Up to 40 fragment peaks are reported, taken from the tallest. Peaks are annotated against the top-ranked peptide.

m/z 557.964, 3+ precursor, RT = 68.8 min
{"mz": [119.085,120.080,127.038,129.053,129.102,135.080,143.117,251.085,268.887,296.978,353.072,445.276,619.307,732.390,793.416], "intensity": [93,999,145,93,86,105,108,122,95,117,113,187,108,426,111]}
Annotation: imm F = 120.080, b6+ = 732.390, y4+ = 445.276, y7+ = 793.416, b5+ = 619.307, y1-H2O+ = 129.102
Sequence: KDVFELFNSFGQLK
How sure: 90%
Mods: none
Matched intensity: 66%
Source protein: Multiple RNA-binding domain-containing protein 1 (MRD1, Q06106)
Organism: Saccharomyces cerevisiae
Observed mass: 1670.870 Da

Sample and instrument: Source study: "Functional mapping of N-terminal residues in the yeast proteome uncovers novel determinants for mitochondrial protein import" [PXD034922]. Source species: Saccharomyces cerevisiae. The enzyme used for digestion was trypsin. Acquisition details: instrument Q Exactive, fragmentation HCD.